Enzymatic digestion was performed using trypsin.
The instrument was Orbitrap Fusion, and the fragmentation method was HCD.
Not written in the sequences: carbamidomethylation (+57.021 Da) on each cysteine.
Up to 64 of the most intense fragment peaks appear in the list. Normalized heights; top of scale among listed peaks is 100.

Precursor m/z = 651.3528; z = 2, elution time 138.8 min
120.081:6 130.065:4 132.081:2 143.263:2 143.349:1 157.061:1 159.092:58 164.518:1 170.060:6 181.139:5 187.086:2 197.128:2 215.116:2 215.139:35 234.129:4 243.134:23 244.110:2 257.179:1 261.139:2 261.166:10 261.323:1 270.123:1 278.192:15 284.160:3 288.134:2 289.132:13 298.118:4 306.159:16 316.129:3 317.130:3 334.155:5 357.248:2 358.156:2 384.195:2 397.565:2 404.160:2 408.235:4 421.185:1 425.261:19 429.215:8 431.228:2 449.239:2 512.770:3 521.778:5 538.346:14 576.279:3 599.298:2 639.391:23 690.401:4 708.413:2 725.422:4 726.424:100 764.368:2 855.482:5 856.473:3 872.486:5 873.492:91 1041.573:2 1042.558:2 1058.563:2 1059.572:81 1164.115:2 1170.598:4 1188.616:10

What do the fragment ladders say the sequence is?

Given a precursor m/z of 651.3528 and a charge of 2+, the neutral mass equals 1300.691 Da.

From the C-terminus, the y series, with water plus one proton (19.018) as its origin:
y1 181.139: +162.121 = R(+6.02)
y2 278.192: +97.053 = P
y3 425.261: +147.069 = F
y4 538.346: +113.085 = L/I
y5 639.391: +101.045 = T
y6 726.424: +87.033 = S
y7 873.492: +147.068 = F
y8 1059.572: +186.080 = W
y9 1188.616: +129.044 = E
Going from the last y ion to the whole peptide (MH+): 113.08 = L/I

b-ion series, N-terminus onward, starting at 1.007 (a proton):
b2 243.134: +242.127 = possibly E + L/I, or K + N
b3 429.215: +186.081 = W
b4 576.279: +147.064 = F
b6 764.368: +188.089 = possibly S + T

With a calculated mass of 1300.691 Da, LEWFSTLFPR(+6) is the matched peptide. Note that the steps do not separate L from I.

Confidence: 99%
Annotated peaks: 120.08: imm F, 159.09: imm W, 181.14: y1, 215.14: a2, 243.13: b2, 261.17: y2-NH3, 278.19: y2, 288.13: EW-CO internal, 298.12: EW-H2O internal, 306.16: WF-CO internal, 316.13: EW internal, 334.16: WF internal, 408.24: y3-NH3, 421.19: WFS internal, 425.26: y3, 429.22: b3, 449.24: FSTL internal, 521.78: y8-NH3++, 538.35: y4, 576.28: b4, 639.39: y5, 708.41: y6-H2O, 726.42: y6, 764.37: b6, 855.48: y7-H2O, 856.47: y7-NH3, 873.49: y7, 1059.57: y8, 1170.60: y9-H2O, 1188.62: y9